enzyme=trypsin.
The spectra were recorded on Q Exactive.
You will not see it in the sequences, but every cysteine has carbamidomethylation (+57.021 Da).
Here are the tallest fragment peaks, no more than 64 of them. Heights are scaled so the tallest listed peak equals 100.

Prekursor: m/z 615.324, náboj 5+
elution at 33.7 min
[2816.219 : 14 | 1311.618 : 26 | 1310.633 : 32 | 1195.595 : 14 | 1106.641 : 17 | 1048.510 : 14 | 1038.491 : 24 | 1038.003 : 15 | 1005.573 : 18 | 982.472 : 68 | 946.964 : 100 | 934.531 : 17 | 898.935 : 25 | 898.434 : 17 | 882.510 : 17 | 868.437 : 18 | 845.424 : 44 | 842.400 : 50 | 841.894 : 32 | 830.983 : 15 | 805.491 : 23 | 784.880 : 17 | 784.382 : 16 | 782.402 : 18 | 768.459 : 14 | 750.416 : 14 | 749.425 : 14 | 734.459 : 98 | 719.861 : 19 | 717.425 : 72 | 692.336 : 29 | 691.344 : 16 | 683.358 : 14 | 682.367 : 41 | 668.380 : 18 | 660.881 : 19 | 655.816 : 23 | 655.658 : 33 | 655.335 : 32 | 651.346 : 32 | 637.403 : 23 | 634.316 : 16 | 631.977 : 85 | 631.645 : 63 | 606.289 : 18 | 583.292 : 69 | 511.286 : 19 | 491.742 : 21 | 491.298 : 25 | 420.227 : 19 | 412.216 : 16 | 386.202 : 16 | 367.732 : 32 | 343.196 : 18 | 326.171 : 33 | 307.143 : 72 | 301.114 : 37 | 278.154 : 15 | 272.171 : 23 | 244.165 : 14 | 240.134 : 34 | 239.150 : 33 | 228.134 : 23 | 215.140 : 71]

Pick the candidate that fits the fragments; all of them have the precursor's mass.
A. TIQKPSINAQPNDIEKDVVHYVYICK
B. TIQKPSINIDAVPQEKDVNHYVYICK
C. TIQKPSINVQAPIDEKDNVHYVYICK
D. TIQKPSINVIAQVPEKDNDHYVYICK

Option C. Counting the matched b and y ions gives 11 for A, 16 for B, 22 for C and 13 for D.

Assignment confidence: near certain
Fragment matches: 946.964 = y15^2 | 631.977 = y15^3 M+1 | 307.143 = y2 | 215.140 = b2 | 583.292 = y4 | 982.472 = y7 | 631.645 = y15^3 | 842.400 = y13^2 M+1 | 845.424 = y6 | 682.367 = y5 | 326.171 = b3-NH3 | 1310.633 = y10 | 841.894 = y13^2 | 655.335 = y16^3 | 898.935 = y14^2 M+1 | 491.298 = b9^2 | 228.134 = internal-IN | 655.816 = y10^2 | 491.742 = y7^2 | 511.286 = internal-PSINV | 719.861 = y11^2 | 420.227 = y3 | 343.196 = b3 | 898.434 = y14^2 | 882.510 = b8 | 784.880 = y12^2 M+1 | 412.216 = internal-PSIN | 784.382 = y12^2 | 1038.003 = y17-NH3^2 | 1195.595 = y9 | 768.459 = b7